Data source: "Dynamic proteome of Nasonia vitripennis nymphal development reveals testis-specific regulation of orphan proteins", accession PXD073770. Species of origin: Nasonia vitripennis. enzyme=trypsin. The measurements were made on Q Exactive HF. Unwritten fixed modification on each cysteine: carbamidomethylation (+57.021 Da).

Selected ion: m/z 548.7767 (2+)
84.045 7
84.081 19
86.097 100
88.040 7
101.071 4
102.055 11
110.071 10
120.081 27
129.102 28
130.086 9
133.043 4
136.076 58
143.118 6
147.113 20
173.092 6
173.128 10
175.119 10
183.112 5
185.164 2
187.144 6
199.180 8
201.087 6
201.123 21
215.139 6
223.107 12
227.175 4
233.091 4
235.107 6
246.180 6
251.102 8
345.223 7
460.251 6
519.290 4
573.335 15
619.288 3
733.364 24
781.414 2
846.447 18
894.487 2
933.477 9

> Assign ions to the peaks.
mz,ion
86.097,immonium L/I
88.040,immonium D
133.043,immonium C(cam)
136.076,immonium Y
173.128,int SL-CO
175.119,y1
183.112,int SL-H2O
201.123,int SL
223.107,a2
233.091,b2-H2O
251.102,b2
345.223,y3
460.251,y4
573.335,y5
619.288,b5-H2O
733.364,y6
846.447,y7
933.477,y8

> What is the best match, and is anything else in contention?
YSLCLDAVR
P(correct): 0.99

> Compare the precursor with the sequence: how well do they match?
Computed m/z 548.7764, giving +0.5 ppm error.

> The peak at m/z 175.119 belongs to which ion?
m/z: 175.119 | Ion: y1 | Description: the last residue (R), charge 1+

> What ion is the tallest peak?
The annotation at m/z 86.097 is immonium L/I, which stands for the immonium ion of leucine or isoleucine.